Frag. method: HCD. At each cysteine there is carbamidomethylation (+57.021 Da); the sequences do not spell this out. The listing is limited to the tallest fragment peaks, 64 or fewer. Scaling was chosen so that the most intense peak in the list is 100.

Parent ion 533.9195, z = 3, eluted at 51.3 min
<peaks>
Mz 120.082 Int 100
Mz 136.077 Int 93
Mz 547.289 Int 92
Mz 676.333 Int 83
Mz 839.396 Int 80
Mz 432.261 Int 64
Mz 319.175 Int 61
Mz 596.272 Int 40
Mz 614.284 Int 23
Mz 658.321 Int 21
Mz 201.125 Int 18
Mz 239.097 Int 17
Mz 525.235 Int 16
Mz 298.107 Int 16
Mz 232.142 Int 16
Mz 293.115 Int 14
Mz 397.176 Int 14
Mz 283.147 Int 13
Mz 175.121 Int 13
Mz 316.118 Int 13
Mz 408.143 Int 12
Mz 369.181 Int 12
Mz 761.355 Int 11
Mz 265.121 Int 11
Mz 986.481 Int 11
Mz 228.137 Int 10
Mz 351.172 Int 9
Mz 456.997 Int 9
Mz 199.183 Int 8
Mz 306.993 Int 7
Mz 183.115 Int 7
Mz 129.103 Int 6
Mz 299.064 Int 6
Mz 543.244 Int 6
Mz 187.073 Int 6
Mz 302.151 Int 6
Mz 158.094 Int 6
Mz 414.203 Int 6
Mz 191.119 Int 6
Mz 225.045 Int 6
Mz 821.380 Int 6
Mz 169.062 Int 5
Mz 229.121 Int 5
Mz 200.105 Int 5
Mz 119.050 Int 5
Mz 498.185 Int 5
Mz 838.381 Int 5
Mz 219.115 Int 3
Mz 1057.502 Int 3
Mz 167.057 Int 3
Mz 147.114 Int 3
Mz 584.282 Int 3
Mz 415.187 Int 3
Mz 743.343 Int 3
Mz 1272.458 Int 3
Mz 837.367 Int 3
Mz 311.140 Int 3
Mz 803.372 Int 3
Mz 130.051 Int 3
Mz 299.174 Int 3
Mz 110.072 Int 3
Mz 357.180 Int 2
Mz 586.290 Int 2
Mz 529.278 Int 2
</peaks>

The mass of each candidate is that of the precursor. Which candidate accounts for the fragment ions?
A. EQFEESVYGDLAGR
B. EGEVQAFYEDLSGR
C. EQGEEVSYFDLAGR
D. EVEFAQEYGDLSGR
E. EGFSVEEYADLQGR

Choose B, EGEVQAFYEDLSGR.

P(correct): 0.99
Peak identities: 120.082 (immonium F), 136.077 (immonium Y), 158.094 (y1-NH3), 169.062 (b2-H2O), 175.121 (y1), 183.115 (internal LS-H2O), 187.073 (b2), 191.119 (internal AF-CO), 200.105 (internal QA), 201.125 (internal LS), 219.115 (internal AF), 228.137 (internal VQ), 229.121 (internal EV), 232.142 (y2), 265.121 (internal YE-CO), 283.147 (internal FY-CO), 293.115 (internal YE), 298.107 (b3-H2O), 299.174 (internal VQA), 302.151 (y3-NH3), 311.140 (internal FY), 316.118 (b3), 319.175 (y3), 357.180 (internal EVQ), 397.176 (b4-H2O), 408.143 (internal YED), 414.203 (internal GEVQ), 415.187 (b4), 432.261 (y4), 525.235 (b5-H2O), 529.278 (y5-H2O), 543.244 (b5), 547.289 (y5), 584.282 (y10-H2O++), 586.290 (a6), 596.272 (b6-H2O), 614.284 (b6), 658.321 (y6-H2O), 676.333 (y6), 743.343 (b7-H2O), 761.355 (b7), 821.380 (y7-H2O), 839.396 (y7), 1057.502 (y9)